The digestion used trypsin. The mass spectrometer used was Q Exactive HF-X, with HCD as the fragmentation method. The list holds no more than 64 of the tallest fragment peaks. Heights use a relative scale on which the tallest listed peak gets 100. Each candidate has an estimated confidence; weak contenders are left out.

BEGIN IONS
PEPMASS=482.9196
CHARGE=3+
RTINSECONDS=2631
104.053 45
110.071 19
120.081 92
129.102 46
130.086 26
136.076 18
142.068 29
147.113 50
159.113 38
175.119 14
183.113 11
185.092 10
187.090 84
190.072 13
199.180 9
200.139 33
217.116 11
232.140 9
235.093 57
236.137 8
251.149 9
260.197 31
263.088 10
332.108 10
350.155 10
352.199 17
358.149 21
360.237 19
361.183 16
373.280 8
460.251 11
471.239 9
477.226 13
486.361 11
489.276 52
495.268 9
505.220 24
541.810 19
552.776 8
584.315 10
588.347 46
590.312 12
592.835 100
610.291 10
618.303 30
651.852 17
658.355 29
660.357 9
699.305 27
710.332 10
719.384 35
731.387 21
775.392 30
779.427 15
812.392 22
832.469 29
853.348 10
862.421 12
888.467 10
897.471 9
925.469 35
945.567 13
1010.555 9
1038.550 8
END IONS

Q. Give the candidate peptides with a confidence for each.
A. {"MMPRGEGSDILIK": "confident, 99%"}

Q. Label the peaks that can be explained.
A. 147.11 [y1], 260.20 [y2], 373.28 [y3], 486.36 [y4], 592.84 [y11^2], 658.36 [y12^2], 263.09 [b2], 129.10 [y1-H2O], 130.09 [y1-NH3], 584.32 [y11-NH3^2], 235.09 [a2], 104.05 [imm. M]

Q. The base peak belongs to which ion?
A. The ion y11^2 gives the peak at m/z 592.835; it corresponds to the last 11 residues (PRGEGSDILIK), charge 2+.

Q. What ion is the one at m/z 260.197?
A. The ion observed at m/z 260.197 is y2. It represents the last 2 residues (IK), charge 1+.

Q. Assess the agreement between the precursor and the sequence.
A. -0.1 ppm, based on a calculated m/z of 482.9196.

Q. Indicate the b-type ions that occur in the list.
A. b2.